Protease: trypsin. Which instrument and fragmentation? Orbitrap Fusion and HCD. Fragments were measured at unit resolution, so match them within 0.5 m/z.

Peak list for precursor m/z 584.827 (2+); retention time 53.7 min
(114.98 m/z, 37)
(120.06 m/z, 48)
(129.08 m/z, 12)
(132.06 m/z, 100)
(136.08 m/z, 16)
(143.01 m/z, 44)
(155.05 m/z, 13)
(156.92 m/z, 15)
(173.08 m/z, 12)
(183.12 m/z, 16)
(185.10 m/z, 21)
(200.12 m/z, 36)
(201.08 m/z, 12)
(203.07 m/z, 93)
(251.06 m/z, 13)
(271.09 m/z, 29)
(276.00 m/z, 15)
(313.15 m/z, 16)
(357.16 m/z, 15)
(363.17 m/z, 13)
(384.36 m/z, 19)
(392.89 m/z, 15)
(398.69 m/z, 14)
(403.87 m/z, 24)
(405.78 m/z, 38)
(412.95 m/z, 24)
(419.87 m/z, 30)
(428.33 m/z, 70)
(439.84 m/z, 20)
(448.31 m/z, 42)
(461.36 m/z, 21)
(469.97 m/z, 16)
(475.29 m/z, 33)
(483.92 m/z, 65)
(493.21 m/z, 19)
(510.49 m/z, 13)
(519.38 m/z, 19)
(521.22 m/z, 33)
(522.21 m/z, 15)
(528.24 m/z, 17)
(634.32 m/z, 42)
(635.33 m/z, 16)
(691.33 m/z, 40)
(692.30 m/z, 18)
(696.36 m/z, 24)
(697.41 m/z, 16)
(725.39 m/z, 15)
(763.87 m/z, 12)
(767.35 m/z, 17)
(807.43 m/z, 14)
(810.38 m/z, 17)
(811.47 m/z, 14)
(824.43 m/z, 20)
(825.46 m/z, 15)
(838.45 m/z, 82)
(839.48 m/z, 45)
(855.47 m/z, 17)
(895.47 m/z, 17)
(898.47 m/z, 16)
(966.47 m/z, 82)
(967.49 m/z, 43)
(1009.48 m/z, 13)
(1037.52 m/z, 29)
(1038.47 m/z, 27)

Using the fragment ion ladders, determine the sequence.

The neutral mass calculated from the precursor m/z 584.827 and charge 2+ is 1167.639 Da.

Reading the y ions from the C-terminus, with water plus a proton (19.018) as the start:
y1 132.06: +113.04 = L/I
y2 203.07: +71.01 = A
y 898.47: +695.40 = a stretch that the mass alone does not identify
Step from the final y ion to the whole peptide (MH+): 270.18 = a gap, perhaps N + R

The b-ion series, read from the N-terminus, with a start of 1.007 (one proton):
b2 143.01: +142.00 = tentatively A + A
b3 271.09: +128.08 = K/Q
b5 521.22: +250.13 = a gap, perhaps H + L/I, or S + Y
b6 634.32: +113.10 = L/I
b7 691.33: +57.01 = G
b8 838.45: +147.12 = F
b9 966.47: +128.02 = K/Q
b10 1037.52: +71.05 = A
What remains between the final b ion and the whole peptide (MH+, less water)? 113.12 = L/I

Putting the steps together: {142.00}(K/Q){250.13}LGF(K/Q)AL. This is not a full sequence. Leu and Ile weigh the same, so both are written L.

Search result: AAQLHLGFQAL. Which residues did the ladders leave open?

AA accounts for the 142.00 gap (calc. 142.074).
LH accounts for the 250.13 gap (calc. 250.143).
Its calculated mass is 1167.640 Da, and the precursor gives 1167.639.

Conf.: 99%
Peak labels: 132.06 y1 +L; 203.07 y2 +A; 898.47 y8; 143.01 b2 +AA; 271.09 b3 +Q; 521.22 b5 +LH; 634.32 b6 +L; 691.33 b7 +G; 838.45 b8 +F; 419.87 b8^2; 966.47 b9 +Q; 483.92 b9^2; 1037.52 b10 +A; 519.38 b10^2; 185.10 y2-18; 313.15 y3-18; 114.98 a2; 493.21 a5; 810.38 a8; 1009.48 y9-17 or a10; 120.06 imm(F); 522.21 b5 isotope; 635.33 b6 isotope; 692.30 b7 isotope; 839.48 b8 isotope; 967.49 b9 isotope